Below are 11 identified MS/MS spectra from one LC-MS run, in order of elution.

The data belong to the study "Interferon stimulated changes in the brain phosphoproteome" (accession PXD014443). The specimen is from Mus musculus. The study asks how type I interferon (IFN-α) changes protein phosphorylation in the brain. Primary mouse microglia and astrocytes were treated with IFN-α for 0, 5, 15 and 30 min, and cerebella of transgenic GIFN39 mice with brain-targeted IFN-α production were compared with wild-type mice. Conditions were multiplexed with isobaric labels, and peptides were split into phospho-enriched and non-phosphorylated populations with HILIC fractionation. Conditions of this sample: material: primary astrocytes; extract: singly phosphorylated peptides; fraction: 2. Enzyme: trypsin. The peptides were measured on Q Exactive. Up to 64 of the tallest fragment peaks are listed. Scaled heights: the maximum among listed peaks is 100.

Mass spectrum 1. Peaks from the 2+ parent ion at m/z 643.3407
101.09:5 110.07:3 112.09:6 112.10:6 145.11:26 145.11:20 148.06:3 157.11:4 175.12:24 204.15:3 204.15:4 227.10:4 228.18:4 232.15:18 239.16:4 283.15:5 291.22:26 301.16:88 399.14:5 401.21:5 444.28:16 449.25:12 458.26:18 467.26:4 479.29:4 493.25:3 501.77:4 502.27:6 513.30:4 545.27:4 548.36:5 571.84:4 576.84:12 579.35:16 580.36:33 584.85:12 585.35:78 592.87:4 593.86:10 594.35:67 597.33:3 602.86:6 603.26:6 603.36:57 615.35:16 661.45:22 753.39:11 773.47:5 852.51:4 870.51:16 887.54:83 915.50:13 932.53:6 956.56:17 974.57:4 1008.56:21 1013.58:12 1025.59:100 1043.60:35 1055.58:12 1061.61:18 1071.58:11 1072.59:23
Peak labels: 112.09 is R-NH3 immonium, 145.11 is intact tag, 204.15 is a1, 291.22 is y1, 301.16 is b2-H3PO4, 399.14 is b2, 444.28 is y6^2, 449.25 is b7-H3PO4^2, 548.36 is y3, 594.35 is p-H3PO4^2, 597.33 is internal PELTR, 661.45 is y4, 773.47 is y5-NH3, 870.51 is y6-NH3, 887.54 is y6, 956.56 is y7-H3PO4
Peptide candidates:
- [iTRAQ4plex]-SS[Phospho]PELTRK[iTRAQ4plex] - 98%
Chemical formula: C46[13C]6H93N14[15N]2O19P; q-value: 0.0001; Measured neutral mass: 1284.667 Da

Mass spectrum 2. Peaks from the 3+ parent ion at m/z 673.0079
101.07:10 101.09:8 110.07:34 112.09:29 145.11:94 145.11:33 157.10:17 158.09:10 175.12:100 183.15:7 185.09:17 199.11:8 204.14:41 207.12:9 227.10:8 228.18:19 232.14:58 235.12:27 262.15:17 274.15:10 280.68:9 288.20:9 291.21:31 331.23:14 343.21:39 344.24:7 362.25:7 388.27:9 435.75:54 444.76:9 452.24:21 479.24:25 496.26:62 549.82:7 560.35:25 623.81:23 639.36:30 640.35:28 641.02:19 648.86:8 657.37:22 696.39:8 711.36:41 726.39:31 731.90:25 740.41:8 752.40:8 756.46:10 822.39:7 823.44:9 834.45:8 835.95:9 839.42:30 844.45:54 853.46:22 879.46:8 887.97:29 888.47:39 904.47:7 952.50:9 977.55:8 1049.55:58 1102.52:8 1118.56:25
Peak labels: 101.07 is Q immonium, 110.07 is H immonium, 112.09 is R-NH3 immonium, 145.11 is intact tag, 158.09 is y1-NH3, 175.12 is y1, 199.11 is internal PE-CO, 204.14 is a1, 207.12 is internal PH-CO, 227.10 is internal PE, 232.14 is b1, 235.12 is internal PH, 262.15 is y2, 344.24 is internal AK[iTRAQ4plex], 435.75 is b6-H3PO4^2, 479.24 is y4-NH3, 496.26 is y4, 640.35 is p-H3PO4^3, 711.36 is y6, 822.39 is y7-NH3, 839.42 is y7, 844.45 is y14-H3PO4^2, 952.50 is y8, 1049.55 is y9, 1118.56 is y10-H3PO4
Peptide candidates:
- [iTRAQ4plex]-SPEAK[iTRAQ4plex]S[Phospho]PLQSQPHSR - 99%
Chemical formula: C77[13C]6H138N25[15N]2O29P; Measured neutral mass: 2016.002 Da

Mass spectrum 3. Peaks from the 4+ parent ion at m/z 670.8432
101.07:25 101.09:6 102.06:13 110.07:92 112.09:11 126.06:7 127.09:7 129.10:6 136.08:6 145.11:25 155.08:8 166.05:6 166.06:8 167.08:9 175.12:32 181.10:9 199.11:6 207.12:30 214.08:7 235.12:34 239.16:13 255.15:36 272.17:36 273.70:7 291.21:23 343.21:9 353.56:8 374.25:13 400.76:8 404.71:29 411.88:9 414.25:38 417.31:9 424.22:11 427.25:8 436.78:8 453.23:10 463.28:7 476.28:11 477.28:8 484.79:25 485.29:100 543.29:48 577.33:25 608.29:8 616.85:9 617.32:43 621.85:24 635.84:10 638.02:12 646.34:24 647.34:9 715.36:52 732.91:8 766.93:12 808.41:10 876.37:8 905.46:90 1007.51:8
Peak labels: 101.07 is Q immonium, 102.06 is E immonium, 110.07 is H immonium, 112.09 is R-NH3 immonium, 145.11 is intact tag, 175.12 is y1, 181.10 is internal PT-H2O, 199.11 is internal PT, 207.12 is internal PH-CO, 235.12 is internal PH, 255.15 is y2-NH3, 272.17 is y2, 343.21 is y3, 404.71 is y7^2, 414.25 is y4, 417.31 is b1, 424.22 is internal PPTQ, 453.23 is y8^2, 485.29 is b6-H3PO4^2, 543.29 is y5, 577.33 is b8-H3PO4^2, 617.32 is b8-H2O^2, 646.34 is p-H3PO4^4, 715.36 is y13^2, 808.41 is y7, 905.46 is y8
Peptide candidates:
- [iTRAQ4plex]-K[iTRAQ4plex]PERTS[Phospho]PSPPTQTPHQEAAPR - 85%
- [iTRAQ4plex]-K[iTRAQ4plex]PERTSPS[Phospho]PPTQTPHQEAAPR - 10%
- [iTRAQ4plex]-K[iTRAQ4plex]PERT[Phospho]SPSPPTQTPHQEAAPR - 5%
Chemical formula: C106[13C]6H183N34[15N]2O38P; Measured neutral mass: 2679.344 Da

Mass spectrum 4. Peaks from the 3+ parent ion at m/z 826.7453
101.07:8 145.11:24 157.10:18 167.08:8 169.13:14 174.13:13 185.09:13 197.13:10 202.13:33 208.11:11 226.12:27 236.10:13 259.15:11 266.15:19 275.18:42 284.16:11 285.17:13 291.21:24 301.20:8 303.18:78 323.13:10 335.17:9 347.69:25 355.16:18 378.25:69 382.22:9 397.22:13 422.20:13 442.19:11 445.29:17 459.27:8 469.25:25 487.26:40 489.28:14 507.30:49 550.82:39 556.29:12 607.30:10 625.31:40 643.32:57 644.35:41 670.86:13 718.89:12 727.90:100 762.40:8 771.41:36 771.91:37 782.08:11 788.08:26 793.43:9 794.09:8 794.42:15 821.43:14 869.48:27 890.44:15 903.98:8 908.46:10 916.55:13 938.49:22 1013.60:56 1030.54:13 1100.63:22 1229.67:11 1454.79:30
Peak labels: 101.07 is Q immonium, 145.11 is intact tag, 157.10 is internal PS-CO, 167.08 is internal PS-H2O, 169.13 is internal PV-CO, 174.13 is a1, 185.09 is internal PS, 197.13 is internal PV, 202.13 is b1, 226.12 is internal PQ, 266.15 is internal PVS-H2O, 275.18 is a2, 284.16 is internal PVS, 285.17 is b2-H2O, 291.21 is y1, 303.18 is b2, 355.16 is internal PQE, 378.25 is y2, 382.22 is b3-H2O, 442.19 is internal SPQE, 459.27 is a4, 469.25 is b4-H2O, 487.26 is b4, 489.28 is y3-H2O, 507.30 is y6^2, 550.82 is y7^2, 556.29 is b5-H2O, 643.32 is b6-H3PO4, 644.35 is y4, 670.86 is y9-NH3^2, 718.89 is y10-H2O^2, 727.90 is y10^2, 762.40 is y11-H2O^2, 771.41 is y11^2, 771.91 is y11^2+i, 794.09 is p-H3PO4^3, 794.42 is p-H3PO4^3+i, 869.48 is y13^2, 903.98 is y14-H3PO4^2, 916.55 is y5, 1013.60 is y6, 1100.63 is y7, 1229.67 is y8, 1454.79 is y10
Peptide candidates:
- [iTRAQ4plex]-GTPSSS[Phospho]PVSPQESPK[iTRAQ4plex]HESK[iTRAQ4plex] - 85%
- [iTRAQ4plex]-GTPSS[Phospho]SPVSPQESPK[iTRAQ4plex]HESK[iTRAQ4plex] - 10%
Chemical formula: C94[13C]9H169N27[15N]3O38P; Measured neutral mass: 2477.214 Da

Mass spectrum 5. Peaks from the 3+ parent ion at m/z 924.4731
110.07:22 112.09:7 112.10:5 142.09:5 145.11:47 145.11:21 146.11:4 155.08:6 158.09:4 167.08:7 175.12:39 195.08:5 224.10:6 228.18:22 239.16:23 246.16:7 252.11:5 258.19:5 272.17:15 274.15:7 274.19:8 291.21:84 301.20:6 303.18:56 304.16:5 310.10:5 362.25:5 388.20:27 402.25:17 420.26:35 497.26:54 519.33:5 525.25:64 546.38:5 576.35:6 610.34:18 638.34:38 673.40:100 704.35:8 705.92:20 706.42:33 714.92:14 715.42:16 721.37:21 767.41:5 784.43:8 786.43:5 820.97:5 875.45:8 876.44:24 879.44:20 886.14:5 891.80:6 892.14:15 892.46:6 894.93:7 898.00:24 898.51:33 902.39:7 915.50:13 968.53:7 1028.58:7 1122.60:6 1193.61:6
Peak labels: 110.07 is H immonium, 145.11 is intact tag, 146.11 is y1^2, 155.08 is internal PG, 246.16 is a1, 252.11 is internal NH, 274.15 is b1, 274.19 is y1-NH3, 291.21 is y1, 388.20 is b2, 402.25 is y2-H2O, 420.26 is y2, 497.26 is a3, 519.33 is y3, 525.25 is b3, 576.35 is y4, 610.34 is a4, 638.34 is b4, 673.40 is y5, 705.92 is y10-H2O^2, 706.42 is y10-NH3^2, 714.92 is y10^2, 715.42 is y10^2+i, 721.37 is b5-H2O, 767.41 is internal PGPDQK[iTRAQ4plex], 784.43 is y6-NH3, 820.97 is y12^2, 879.44 is b7-H3PO4, 898.00 is y14^2, 898.51 is y14^2+i, 915.50 is y7, 1028.58 is y8
Peptide candidates:
- [iTRAQ4plex]-ENHLTAS[Phospho]PGPDQK[iTRAQ4plex]LNQPGVEK[iTRAQ4plex] - 90%
- [iTRAQ4plex]-ENHLT[Phospho]ASPGPDQK[iTRAQ4plex]LNQPGVEK[iTRAQ4plex] - 10%
Chemical formula: C108[13C]9H192N32[15N]3O40P; Measured neutral mass: 2770.397 Da

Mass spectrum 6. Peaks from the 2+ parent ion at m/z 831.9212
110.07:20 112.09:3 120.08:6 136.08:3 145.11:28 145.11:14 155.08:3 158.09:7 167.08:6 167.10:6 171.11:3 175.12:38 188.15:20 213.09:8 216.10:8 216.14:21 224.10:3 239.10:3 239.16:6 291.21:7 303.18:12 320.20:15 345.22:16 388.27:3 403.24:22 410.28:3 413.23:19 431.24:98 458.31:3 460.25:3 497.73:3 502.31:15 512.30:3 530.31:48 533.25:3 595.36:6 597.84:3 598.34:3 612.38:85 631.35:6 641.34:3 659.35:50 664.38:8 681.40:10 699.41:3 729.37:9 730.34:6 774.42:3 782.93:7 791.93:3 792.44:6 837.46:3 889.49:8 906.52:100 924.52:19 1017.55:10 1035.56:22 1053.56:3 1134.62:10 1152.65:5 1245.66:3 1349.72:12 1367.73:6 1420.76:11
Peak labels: 112.09 is R-NH3 immonium, 145.11 is intact tag, 155.08 is internal PG, 158.09 is y1-NH3, 171.11 is internal GL, 175.12 is y1, 188.15 is a1, 216.10 is internal SQ, 216.14 is b1, 303.18 is b2, 345.22 is y3, 403.24 is a3, 413.23 is b3-H2O, 431.24 is b3, 458.31 is y4, 502.31 is a4, 512.30 is b4-H2O, 530.31 is b4, 595.36 is y6-NH3, 612.38 is y6, 631.35 is a5, 641.34 is b5-H2O, 659.35 is b5, 681.40 is y7-H3PO4, 782.93 is p-H3PO4^2, 906.52 is y9-H3PO4, 1035.56 is y10-H3PO4, 1134.62 is y11-H3PO4, 1349.72 is y13-H3PO4
Peptide candidates:
- [iTRAQ4plex]-ASQVEPQS[Phospho]PGLGLR - 99%
Chemical formula: C65[13C]3H116N20[15N]O25P; Measured neutral mass: 1661.828 Da

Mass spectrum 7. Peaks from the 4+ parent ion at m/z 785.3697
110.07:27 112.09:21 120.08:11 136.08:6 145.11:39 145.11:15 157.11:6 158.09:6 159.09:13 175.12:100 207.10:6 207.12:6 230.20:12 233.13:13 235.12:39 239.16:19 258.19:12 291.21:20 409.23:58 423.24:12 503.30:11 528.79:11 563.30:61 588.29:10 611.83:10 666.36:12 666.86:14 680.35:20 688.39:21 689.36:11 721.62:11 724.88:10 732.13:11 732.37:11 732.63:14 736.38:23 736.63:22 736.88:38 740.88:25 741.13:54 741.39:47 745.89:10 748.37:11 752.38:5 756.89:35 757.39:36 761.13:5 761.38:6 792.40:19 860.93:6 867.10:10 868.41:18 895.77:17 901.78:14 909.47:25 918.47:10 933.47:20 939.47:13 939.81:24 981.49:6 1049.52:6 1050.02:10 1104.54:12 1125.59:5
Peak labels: 110.07 is H immonium, 112.09 is R-NH3 immonium, 120.08 is F immonium, 136.08 is Y immonium, 145.11 is intact tag, 157.11 is y1-H2O, 158.09 is y1-NH3, 159.09 is W immonium, 175.12 is y1, 207.12 is internal PH-CO, 230.20 is a1, 235.12 is internal PH, 258.19 is b1, 409.23 is y3, 423.24 is b6^2, 503.30 is b4, 528.79 is b8^2, 563.30 is b9-H3PO4^2, 611.83 is b10-H3PO4^2, 680.35 is b11-H3PO4^2, 688.39 is y6-H3PO4, 756.89 is y13-H3PO4^2, 757.39 is y13-H3PO4^2+i, 792.40 is y14-H3PO4^2, 860.93 is y15-H3PO4^2, 909.47 is y16-H3PO4^2, 1050.02 is b18-H3PO4^2, 1125.59 is b9-H3PO4
Peptide candidates:
- [iTRAQ4plex]-LSSAWRPNS[Phospho]PHAPYFSSSRPLS[Phospho]PHR - 95%
Chemical formula: C131[13C]3H202N41[15N]O42P2; Measured neutral mass: 3137.450 Da

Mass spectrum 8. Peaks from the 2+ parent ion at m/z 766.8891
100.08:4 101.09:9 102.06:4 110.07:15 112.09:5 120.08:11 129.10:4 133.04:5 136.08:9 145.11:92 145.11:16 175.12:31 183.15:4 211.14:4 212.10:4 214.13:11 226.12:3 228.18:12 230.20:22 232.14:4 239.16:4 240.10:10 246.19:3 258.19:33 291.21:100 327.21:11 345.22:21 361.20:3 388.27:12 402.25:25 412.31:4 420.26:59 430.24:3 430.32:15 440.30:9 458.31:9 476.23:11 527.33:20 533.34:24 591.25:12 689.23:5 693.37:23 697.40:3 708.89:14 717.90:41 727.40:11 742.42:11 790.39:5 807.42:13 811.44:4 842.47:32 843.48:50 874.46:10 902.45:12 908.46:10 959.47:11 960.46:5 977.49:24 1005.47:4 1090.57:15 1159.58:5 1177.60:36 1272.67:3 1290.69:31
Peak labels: 102.06 is E immonium, 133.04 is C(cam) immonium, 145.11 is intact tag, 230.20 is a1, 258.19 is b1, 291.21 is y1, 327.21 is b2-H2O, 345.22 is b2, 402.25 is y2-H2O, 420.26 is y2, 430.32 is a3, 440.30 is b3-H2O, 458.31 is b3, 527.33 is b4-H3PO4, 533.34 is y3, 693.37 is y4, 717.90 is p-H3PO4^2, 742.42 is b6-H3PO4, 790.39 is y5-NH3, 807.42 is y5, 902.45 is b7-H3PO4, 908.46 is y6, 977.49 is y7-H3PO4, 1090.57 is y8-H3PO4, 1177.60 is y9-H3PO4
Peptide candidates:
- [iTRAQ4plex]-LSLS[Phospho]TNC[Carbamidomethyl]IEK[iTRAQ4plex] - 99%
Chemical formula: C56[13C]6H110N15[15N]2O23PS; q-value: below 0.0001; Measured neutral mass: 1531.764 Da

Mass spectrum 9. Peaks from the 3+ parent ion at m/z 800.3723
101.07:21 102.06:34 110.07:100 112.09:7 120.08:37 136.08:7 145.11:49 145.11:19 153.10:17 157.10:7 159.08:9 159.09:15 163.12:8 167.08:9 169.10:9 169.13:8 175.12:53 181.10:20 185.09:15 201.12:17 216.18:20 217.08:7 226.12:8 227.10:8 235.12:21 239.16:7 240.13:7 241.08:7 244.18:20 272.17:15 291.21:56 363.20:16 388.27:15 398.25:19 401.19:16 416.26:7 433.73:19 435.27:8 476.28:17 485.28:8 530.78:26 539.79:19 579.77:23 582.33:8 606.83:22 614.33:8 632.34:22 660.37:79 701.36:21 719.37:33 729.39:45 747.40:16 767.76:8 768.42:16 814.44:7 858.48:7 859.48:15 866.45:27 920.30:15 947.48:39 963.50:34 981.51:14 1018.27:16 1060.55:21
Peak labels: 102.06 is E immonium, 110.07 is H immonium, 112.09 is R-NH3 immonium, 145.11 is intact tag, 157.10 is internal PS-CO, 167.08 is internal PS-H2O, 175.12 is y1, 185.09 is internal PS, 201.12 is internal SL, 216.18 is a1, 217.08 is internal SE, 235.12 is internal PH, 244.18 is b1, 363.20 is y3, 388.27 is a3, 398.25 is b3-H2O, 416.26 is b3, 433.73 is y8-H3PO4^2, 476.28 is y4, 485.28 is b4-H2O, 530.78 is y10-H3PO4^2, 579.77 is y10^2, 614.33 is b5-H2O, 632.34 is b5, 660.37 is y6, 701.36 is b6-H2O, 719.37 is b6, 729.39 is y7-H3PO4, 814.44 is b7-H2O, 866.45 is y8-H3PO4, 947.48 is b8, 963.50 is y9-H3PO4
Peptide candidates:
- [iTRAQ4plex]-VATSESLDLT[Phospho]PPHS[Phospho]PSLSTR - 95%
Chemical formula: C93[13C]3H161N26[15N]O40P2; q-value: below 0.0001; Measured neutral mass: 2398.095 Da

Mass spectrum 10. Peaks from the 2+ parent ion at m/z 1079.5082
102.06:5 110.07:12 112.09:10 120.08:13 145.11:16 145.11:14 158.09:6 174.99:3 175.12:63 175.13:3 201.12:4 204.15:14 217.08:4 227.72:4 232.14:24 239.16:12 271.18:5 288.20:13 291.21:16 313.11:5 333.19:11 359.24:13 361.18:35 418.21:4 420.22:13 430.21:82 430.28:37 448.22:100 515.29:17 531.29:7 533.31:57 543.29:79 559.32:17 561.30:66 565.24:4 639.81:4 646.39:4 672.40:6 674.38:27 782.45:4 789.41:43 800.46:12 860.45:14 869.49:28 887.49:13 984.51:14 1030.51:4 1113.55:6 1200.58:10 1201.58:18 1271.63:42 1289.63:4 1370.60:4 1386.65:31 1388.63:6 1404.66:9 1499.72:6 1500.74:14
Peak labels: 102.06 is E immonium, 112.09 is R-NH3 immonium, 145.11 is intact tag, 158.09 is y1-NH3, 175.12 is y1, 201.12 is internal SL, 204.15 is a1, 217.08 is internal ES, 232.14 is b1, 271.18 is y2-NH3, 288.20 is y2, 333.19 is a2, 359.24 is y3, 361.18 is b2, 420.22 is a3, 430.21 is b3-H2O, 430.28 is y4, 448.22 is b3, 533.31 is a4, 543.29 is b4-H2O, 559.32 is y5, 561.30 is b4, 646.39 is a5, 672.40 is y6, 674.38 is b5, 782.45 is y7-H2O, 789.41 is b6, 800.46 is y7, 860.45 is b7, 869.49 is y8-H3PO4, 984.51 is y9-H3PO4, 1030.51 is p-H3PO4^2, 1113.55 is y10-H3PO4, 1200.58 is y11-H3PO4, 1271.63 is y12-H3PO4, 1386.65 is y13-H3PO4, 1388.63 is b12-H3PO4, 1499.72 is y14-H3PO4
Peptide candidates:
- [iTRAQ4plex]-SESLIDASEDS[Phospho]QLEAAIR - 85%
- [iTRAQ4plex]-SESLIDAS[Phospho]EDSQLEAAIR - 10%
Chemical formula: C83[13C]3H145N23[15N]O38P; Measured neutral mass: 2157.002 Da

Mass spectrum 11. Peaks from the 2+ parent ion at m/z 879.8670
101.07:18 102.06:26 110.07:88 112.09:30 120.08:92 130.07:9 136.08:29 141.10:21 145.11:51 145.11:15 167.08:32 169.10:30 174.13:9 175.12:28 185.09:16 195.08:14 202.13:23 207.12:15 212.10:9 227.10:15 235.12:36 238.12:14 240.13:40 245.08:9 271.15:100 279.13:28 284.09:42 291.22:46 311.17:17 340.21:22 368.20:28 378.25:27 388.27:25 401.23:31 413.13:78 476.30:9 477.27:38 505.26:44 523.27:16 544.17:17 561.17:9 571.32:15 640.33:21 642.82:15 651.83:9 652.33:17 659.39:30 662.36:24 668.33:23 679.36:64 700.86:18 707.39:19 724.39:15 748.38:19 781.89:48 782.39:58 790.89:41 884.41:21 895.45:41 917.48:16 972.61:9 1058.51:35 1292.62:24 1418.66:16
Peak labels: 110.07 is H immonium, 112.09 is R-NH3 immonium, 120.08 is F immonium, 136.08 is Y immonium, 145.11 is intact tag, 174.13 is a1, 202.13 is b1, 271.15 is b2-H3PO4, 279.13 is y2, 368.20 is b3-H3PO4, 401.23 is internal PFR, 505.26 is b4-H3PO4, 668.33 is b5-H3PO4, 679.36 is y5, 748.38 is y6-H3PO4, 895.45 is y7-H3PO4, 1058.51 is y8-H3PO4, 1292.62 is y10-H3PO4
Peptide candidates:
- [iTRAQ4plex]-GS[Phospho]PHYFS[Phospho]PFRPY - 99%
Chemical formula: C75[13C]3H105N18[15N]O24P2; Measured neutral mass: 1757.719 Da